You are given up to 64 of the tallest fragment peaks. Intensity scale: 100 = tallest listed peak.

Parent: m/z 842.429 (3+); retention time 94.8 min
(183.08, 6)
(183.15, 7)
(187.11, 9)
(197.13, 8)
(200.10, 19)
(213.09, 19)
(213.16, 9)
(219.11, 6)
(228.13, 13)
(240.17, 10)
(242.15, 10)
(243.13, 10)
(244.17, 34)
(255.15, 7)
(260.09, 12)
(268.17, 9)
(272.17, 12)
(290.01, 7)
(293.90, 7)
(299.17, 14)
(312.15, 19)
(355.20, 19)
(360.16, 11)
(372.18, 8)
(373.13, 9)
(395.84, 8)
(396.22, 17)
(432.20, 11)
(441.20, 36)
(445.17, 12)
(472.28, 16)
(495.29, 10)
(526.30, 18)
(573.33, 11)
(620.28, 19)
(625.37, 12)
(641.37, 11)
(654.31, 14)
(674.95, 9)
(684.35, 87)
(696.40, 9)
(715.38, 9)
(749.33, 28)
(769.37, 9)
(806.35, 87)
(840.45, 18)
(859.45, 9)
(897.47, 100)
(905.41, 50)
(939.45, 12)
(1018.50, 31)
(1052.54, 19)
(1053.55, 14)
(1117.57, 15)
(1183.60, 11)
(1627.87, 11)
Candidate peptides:
* GPIQVWEELFGSDGIGGVPDVEPK (0.90)
Formula: C115H173N27O37
Matched intensity: 44%
Bond coverage: 11 of 23
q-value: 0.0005
Neutral mass: 2524.265 Da
Order taken from the database: G1-I3, W6-E8, F10-I15, G17-V18, P19-D20, P23-K24
Labelled peaks: 187.11 = y3++, 228.13 = internal GIG, 240.17 = a3, 244.17 = y2, 260.09 = internal GSD, 268.17 = b3, 312.15 = internal VPD, 355.20 = y3-H2O, 396.22 = b4, 441.20 = internal PDVE, 445.17 = internal WEE, 472.28 = y4, 495.29 = b5, 684.35 = y6, 840.45 = y8, 897.47 = y9, 939.45 = b8, 1052.54 = b9
Another precursor seems to contribute: AQVQVVAGTNTVLEVLVGESTC(cam)PR (3+, m/z 843.11): 200.10 = b2, 272.17 = y2, 299.17 = b3, 432.20 = y3, 526.30 = b5, 620.28 = y5, 625.37 = b6, 696.40 = b7, 749.33 = y6, 806.35 = y7, 1018.50 = y9, 1117.57 = y10

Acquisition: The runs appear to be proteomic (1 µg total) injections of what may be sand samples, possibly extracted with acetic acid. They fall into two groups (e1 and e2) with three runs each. The proteins underwent trypsin digestion. The data were collected using HCD fragmentation.